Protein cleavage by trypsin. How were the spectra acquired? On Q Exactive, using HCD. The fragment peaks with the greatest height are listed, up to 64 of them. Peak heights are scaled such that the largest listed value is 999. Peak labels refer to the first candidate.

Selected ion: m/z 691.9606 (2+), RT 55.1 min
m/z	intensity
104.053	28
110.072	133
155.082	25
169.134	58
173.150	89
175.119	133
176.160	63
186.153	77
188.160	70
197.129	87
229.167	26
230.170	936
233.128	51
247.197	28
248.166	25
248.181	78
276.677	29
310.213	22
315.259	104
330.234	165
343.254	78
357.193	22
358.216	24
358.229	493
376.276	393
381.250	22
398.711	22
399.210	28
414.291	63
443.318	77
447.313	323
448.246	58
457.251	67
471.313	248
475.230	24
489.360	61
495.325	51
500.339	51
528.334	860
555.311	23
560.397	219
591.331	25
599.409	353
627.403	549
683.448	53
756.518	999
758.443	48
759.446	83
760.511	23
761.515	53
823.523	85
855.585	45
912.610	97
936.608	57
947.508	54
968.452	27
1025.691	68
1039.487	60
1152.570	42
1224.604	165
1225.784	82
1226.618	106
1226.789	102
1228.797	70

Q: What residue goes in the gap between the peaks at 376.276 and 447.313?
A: The spacing comes out at 71.037. That corresponds to alanine (A), residue mass 71.037.

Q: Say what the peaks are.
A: 376.28: y1 +K[TMT6plex] | 447.31: y2 +A | 560.40: y3 +I | 330.23: y4++ +V | 756.52: y5 +P | 855.59: y6 +V | 912.61: y7 +G | 1025.69: y8 +L | 358.23: b1 +[TMT6plex]-Q | 471.31: b2 +L | 528.33: b3 +G | 627.40: b4 +V | 823.52: b6 +PV | 936.61: b7 +I | 443.32: a2 | 500.34: a3 | 599.41: a4 | 683.45: parent-NH3++ | 169.13: internal VP-CO | 197.13: internal VP | 310.21: internal PVI | 381.25: internal PVIA | 230.17: intact tag

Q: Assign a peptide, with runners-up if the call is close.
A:
- [TMT6plex]-QLGVPVIAK[TMT6plex], 0.99

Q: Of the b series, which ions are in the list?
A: b1, b2, b3, b4, b6 and b7.

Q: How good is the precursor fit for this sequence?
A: Taking 691.9604 as the calculated m/z, the error equals +0.3 ppm.

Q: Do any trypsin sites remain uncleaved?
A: No, none.

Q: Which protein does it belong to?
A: Titin (Ttn, A2ASS6), residues 27170 to 27178.